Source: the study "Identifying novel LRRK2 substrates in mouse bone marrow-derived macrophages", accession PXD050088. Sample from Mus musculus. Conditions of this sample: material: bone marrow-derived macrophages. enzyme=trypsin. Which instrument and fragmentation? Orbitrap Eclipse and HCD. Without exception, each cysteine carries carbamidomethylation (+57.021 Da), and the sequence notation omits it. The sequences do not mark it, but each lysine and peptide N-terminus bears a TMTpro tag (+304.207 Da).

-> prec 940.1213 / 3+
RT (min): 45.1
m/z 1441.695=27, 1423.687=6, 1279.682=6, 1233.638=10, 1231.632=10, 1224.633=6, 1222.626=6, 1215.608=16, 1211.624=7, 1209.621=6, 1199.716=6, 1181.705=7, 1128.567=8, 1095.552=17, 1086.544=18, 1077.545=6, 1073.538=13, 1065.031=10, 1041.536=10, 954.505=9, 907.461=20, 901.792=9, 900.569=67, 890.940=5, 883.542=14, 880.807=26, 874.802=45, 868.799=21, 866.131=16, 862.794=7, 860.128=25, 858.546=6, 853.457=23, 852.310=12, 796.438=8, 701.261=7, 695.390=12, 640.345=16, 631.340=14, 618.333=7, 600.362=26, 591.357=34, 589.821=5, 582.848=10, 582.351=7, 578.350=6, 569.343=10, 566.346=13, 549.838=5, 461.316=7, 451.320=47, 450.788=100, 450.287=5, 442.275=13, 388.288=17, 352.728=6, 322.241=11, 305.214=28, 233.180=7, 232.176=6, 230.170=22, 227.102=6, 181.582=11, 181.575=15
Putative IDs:
- RSRLT(ph)PTT(ph)PESSSTGTEDK: moderate
- RSRLT(ph)PTTPES(ph)SSTGTEDK: very weak
The doubt is over which residue is modified.
From protein: Sequestosome-1 (Sqstm1, Q64337)
Neutral mass: 2817.342 Da
Annotated peaks (top candidate): 450.788 b5-H3PO4^2, 900.569 b5-H3PO4, 451.320 y1, 305.214 tag ion, 1441.695 y11, 853.457 y5, 907.461 p-H3PO4^3, 1215.608 y9, 640.345 b8-H3PO4^2, 566.346 y2, 695.390 y3, 1041.536 y7, 954.505 y6, 1128.567 y8, 796.438 y4, 461.316 b1, 1423.687 y11-H2O, 227.102 int(PE), 352.728 b3^2, 1279.682 b8-H3PO4, 549.838 b7-H3PO4^2, 589.821 b7-H2O^2